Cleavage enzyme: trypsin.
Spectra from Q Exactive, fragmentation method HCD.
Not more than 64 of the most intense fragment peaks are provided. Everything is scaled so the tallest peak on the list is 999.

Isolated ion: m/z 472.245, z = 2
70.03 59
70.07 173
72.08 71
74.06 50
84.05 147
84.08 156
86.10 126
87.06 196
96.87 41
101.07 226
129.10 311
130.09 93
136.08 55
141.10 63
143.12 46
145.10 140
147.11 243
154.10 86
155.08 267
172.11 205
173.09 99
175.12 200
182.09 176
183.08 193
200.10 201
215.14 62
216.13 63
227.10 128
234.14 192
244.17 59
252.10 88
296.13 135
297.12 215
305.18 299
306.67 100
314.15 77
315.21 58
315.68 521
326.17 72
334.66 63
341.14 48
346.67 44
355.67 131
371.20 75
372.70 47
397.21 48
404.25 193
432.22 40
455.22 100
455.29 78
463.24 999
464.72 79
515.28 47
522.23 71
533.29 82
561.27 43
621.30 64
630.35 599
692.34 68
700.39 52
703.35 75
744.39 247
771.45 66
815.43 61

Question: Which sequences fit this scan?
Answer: QANPEVASK (almost certain)

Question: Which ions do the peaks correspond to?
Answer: 147.11 y1, 234.14 y2, 305.18 y3, 404.25 y4, 533.29 y5, 630.35 y6, 315.68 y6++, 744.39 y7, 372.70 y7++, 815.43 y8, 200.10 b2, 314.15 b3, 129.10 y1-H2O, 130.09 y1-NH3, 216.13 y2-H2O, 515.28 y5-H2O, 306.67 y6-H2O++, 182.09 b2-H2O, 183.08 b2-NH3, 296.13 b3-H2O, 297.12 b3-NH3, 522.23 b5-H2O, 621.30 b6-H2O, 692.34 b7-H2O, 101.07 a1, 172.11 a2, 463.24 precursor-H2O++, 227.10 internal PE, 326.17 internal PEV, 341.14 internal NPE, 397.21 internal PEVA, 70.07 Imm-P, 72.08 Imm-V, 84.05 Imm-E-H2O, 84.08 Imm-K-NH3, 87.06 Imm-N

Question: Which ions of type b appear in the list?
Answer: b2 and b3.

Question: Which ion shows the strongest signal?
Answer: The peak at m/z 463.24 is assigned to precursor-H2O++, which represents the whole peptide after loss of water.

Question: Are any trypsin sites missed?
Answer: None.